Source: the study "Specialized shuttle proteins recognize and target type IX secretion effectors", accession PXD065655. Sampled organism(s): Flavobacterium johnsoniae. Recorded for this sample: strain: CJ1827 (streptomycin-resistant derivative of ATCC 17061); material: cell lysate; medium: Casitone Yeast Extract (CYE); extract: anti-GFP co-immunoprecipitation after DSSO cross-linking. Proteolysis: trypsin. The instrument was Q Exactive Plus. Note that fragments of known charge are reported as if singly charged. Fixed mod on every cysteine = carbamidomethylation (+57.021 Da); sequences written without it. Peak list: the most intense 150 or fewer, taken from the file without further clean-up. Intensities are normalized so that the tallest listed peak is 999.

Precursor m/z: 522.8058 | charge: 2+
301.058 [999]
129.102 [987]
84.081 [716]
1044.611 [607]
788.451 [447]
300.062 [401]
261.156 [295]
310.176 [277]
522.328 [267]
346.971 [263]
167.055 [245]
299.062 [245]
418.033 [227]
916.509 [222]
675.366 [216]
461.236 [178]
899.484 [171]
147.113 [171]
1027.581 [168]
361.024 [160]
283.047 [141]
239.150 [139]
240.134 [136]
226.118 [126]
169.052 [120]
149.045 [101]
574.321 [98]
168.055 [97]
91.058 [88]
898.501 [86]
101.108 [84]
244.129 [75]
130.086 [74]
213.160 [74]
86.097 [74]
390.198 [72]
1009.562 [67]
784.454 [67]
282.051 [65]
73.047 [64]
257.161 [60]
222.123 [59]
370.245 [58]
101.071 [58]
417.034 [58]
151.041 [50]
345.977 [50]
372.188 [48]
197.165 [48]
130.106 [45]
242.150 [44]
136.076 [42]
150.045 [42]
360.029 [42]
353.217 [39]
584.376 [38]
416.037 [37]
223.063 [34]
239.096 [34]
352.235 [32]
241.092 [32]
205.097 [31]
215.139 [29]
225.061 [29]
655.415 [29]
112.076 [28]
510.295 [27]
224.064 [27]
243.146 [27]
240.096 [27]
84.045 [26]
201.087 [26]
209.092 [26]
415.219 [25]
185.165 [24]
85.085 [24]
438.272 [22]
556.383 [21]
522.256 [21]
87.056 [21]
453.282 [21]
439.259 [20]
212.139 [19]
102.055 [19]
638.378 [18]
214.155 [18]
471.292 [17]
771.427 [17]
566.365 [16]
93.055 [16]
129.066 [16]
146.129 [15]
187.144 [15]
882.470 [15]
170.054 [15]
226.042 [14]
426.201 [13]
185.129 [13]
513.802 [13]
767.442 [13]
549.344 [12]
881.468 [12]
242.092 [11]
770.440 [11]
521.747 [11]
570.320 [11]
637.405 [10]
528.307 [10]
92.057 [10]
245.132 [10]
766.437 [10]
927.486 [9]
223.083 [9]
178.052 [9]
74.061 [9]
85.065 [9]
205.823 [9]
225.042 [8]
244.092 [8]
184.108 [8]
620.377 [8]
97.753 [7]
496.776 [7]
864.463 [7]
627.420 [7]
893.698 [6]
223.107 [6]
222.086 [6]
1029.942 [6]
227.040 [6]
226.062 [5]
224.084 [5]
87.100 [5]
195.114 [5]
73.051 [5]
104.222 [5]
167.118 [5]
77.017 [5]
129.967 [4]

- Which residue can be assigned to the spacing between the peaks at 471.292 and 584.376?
  The residue mass of leucine or isoleucine (L/I) is 113.084, which matches the gap of 113.084.

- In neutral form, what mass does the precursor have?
  With 1.00728 as the proton mass, (m/z − 1.00728) × 2 = 1043.597 Da.

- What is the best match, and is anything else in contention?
  KQLTIAENK
Match confidence: 0.99

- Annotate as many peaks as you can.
  129.102,y1-H2O
84.081,immonium K-NH3
1044.611,parent
788.451,y7
261.156,y2
916.509,y8
675.366,y6
461.236,y4
899.484,y8-NH3
147.113,y1
239.150,b2-H2O
240.134,b2-NH3
574.321,y5
898.501,b8
101.108,a1
244.129,y2-NH3
130.086,y1-NH3
86.097,immonium L/I
390.198,y3
784.454,b7
257.161,b2
370.245,b3
101.071,immonium Q
372.188,y3-H2O
130.106,y1-H2O 13C
353.217,b3-NH3
584.376,b5
352.235,b3-H2O
655.415,b6
243.146,y2-H2O
84.045,immonium E-H2O
415.219,int. TIAE
85.085,immonium K-NH3 13C
556.383,a5
87.056,immonium N
453.282,b4-H2O
102.055,immonium E
471.292,b4
771.427,y7-NH3
566.365,b5-H2O
513.802,parent-H2O(2+)
881.468,b8-NH3
770.440,y7-H2O
637.405,b6-H2O
245.132,y2-NH3 13C
74.061,immonium T
627.420,a6
87.100,immonium L/I 13C